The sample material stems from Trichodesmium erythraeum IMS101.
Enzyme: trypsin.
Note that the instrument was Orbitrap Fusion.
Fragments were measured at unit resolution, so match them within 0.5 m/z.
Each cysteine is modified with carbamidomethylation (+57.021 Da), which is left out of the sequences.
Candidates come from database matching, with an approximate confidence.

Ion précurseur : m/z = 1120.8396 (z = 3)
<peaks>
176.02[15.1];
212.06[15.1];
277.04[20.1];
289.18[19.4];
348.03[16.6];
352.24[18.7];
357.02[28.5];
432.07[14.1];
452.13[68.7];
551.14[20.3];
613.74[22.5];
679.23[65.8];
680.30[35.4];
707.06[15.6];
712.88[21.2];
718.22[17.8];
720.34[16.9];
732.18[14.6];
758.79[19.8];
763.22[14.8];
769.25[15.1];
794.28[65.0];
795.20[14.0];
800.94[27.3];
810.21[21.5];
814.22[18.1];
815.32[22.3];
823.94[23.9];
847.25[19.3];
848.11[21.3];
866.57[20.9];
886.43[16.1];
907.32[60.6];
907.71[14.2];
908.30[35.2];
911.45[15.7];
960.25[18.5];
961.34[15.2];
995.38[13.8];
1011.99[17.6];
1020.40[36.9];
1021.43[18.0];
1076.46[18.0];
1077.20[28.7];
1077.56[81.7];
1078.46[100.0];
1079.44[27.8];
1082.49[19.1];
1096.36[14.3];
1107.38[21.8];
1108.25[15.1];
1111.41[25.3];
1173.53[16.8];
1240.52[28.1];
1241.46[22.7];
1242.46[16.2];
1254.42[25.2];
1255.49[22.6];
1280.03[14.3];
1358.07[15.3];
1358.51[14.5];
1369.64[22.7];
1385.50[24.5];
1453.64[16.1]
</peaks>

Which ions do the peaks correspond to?
289.18 is y2; 452.13 is y3; 551.14 is y4; 679.23 is y5; 794.28 is y6; 907.32 is y7; 1020.40 is y8; 1077.56 is y9; 1240.52 is y10; 1369.64 is y11; 758.79 is y12(2+); 960.25 is b8; 1107.38 is b9; 1254.42 is b10; 1385.50 is b11; 680.30 is y5+i; 795.20 is y6+i; 1021.43 is y8+i; 1108.25 is b9+i; 1241.46 is y10+i; 1255.49 is b10+i

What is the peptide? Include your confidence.
ITEDTERDFFMSATEAM[+15.9949]EYGIIDQVYNR
Confidence in the match: good, 85%
Also possible: ITEDTERDFFM[+15.9949]SATEAMEYGIIDQVYNR (speculative, 15%)

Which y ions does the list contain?
y2, y3, y4, y5, y6, y7, y8, y9, y10, y11 and y12.

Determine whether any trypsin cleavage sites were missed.
missed=1; after R7.